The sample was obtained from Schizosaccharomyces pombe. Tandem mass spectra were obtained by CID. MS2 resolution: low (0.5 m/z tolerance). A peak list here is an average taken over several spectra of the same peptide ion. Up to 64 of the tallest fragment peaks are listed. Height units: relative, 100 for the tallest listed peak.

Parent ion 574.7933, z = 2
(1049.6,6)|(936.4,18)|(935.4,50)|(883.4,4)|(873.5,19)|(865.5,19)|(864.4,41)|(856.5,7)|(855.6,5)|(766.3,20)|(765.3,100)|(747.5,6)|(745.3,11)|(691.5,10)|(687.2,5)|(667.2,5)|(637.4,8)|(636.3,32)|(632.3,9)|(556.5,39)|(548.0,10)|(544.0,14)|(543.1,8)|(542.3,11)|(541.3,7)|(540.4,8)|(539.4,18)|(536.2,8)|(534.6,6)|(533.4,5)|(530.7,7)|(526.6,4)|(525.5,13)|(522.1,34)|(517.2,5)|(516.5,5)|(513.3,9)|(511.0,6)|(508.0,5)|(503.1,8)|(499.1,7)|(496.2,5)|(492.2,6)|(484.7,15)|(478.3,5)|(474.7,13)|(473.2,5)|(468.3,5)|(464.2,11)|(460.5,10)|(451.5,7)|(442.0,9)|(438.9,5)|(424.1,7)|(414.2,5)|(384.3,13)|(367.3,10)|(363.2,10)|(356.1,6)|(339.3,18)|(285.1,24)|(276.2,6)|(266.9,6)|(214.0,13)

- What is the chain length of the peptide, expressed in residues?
  Residue count: 11.

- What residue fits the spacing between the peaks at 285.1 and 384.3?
  Between the peaks lies a gap of 99.2, matching valine (V), for which the residue mass is 99.1.

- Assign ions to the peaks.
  {"y2": 276.2, "y3": 363.2, "y4": 464.2, "y6": 636.3, "y7": 765.3, "y8": 864.4, "y9": 935.4, "y9^2": 468.3, "y10": 1049.6, "y10^2": 525.5, "b2": 214.0, "b3": 285.1, "b4": 384.3, "b5": 513.3, "b9": 873.5, "b4-17": 367.3, "b5-17": 496.2, "b9-17": 856.5, "a4": 356.1, "y6 M+1": 637.4, "y7 M+1": 766.3, "y8 M+1": 865.5, "y9 M+1": 936.4}

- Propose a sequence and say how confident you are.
  * VNAVEATTSEK - firm

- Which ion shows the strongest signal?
  The annotation at m/z 765.3 is y7, which stands for the last 7 residues (EATTSEK), charge 1+.

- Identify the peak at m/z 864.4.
  m/z 864.4, ion y8, the last 8 residues (VEATTSEK), charge 1+.